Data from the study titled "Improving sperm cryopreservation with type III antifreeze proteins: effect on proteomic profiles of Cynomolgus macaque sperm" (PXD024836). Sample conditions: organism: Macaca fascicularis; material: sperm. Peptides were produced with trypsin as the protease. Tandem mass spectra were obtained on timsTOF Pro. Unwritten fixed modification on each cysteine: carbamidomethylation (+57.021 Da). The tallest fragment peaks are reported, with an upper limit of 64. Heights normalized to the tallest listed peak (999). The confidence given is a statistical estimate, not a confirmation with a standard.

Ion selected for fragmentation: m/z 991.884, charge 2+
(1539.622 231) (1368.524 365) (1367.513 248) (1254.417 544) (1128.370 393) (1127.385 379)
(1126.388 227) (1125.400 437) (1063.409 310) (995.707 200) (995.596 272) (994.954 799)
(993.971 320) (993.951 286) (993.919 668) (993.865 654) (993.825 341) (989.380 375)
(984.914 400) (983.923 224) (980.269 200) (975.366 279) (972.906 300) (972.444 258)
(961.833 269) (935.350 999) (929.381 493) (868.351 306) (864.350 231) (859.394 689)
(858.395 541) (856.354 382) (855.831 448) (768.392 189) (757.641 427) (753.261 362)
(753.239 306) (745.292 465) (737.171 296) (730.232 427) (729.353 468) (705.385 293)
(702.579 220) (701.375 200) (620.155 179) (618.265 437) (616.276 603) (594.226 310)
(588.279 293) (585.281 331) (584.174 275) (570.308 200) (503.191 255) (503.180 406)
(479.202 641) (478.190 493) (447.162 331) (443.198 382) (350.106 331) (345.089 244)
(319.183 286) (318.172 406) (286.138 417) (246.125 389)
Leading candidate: ICGN[+0.9840]GLLEGGEECDCGNK
Match confidence: more likely than not
Alternatives: none in contention
Measured neutral mass: 1981.753 Da
Peaks accounted for:
(1539.622 231) [?] (1368.524 365) [y12 isotope] (1367.513 248) [y12] (1254.417 544) [y11] (1128.370 393) [?] (1127.385 379) [?]
(1126.388 227) [?] (1125.400 437) [y10] (1063.409 310) [?] (995.707 200) [?] (995.596 272) [?] (994.954 799) [?]
(993.971 320) [?] (993.951 286) [?] (993.919 668) [?] (993.865 654) [?] (993.825 341) [?] (989.380 375) [?]
(984.914 400) [?] (983.923 224) [?] (980.269 200) [?] (975.366 279) [?] (972.906 300) [?] (972.444 258) [b10]
(961.833 269) [?] (935.350 999) [y17^2+] (929.381 493) [?] (868.351 306) [?] (864.350 231) [?] (859.394 689) [?]
(858.395 541) [b8] (856.354 382) [?] (855.831 448) [?] (768.392 189) [?] (757.641 427) [?] (753.261 362) [y6]
(753.239 306) [?] (745.292 465) [?] (737.171 296) [?] (730.232 427) [?] (729.353 468) [b7] (705.385 293) [?]
(702.579 220) [?] (701.375 200) [?] (620.155 179) [?] (618.265 437) [?] (616.276 603) [b6] (594.226 310) [?]
(588.279 293) [a6] (585.281 331) [?] (584.174 275) [?] (570.308 200) [?] (503.191 255) [b5] (503.180 406) [?]
(479.202 641) [?] (478.190 493) [?] (447.162 331) [?] (443.198 382) [?] (350.106 331) [?] (345.089 244) [?]
(319.183 286) [?] (318.172 406) [y3] (286.138 417) [internal N[+0.9840]GL] (246.125 389) [a2]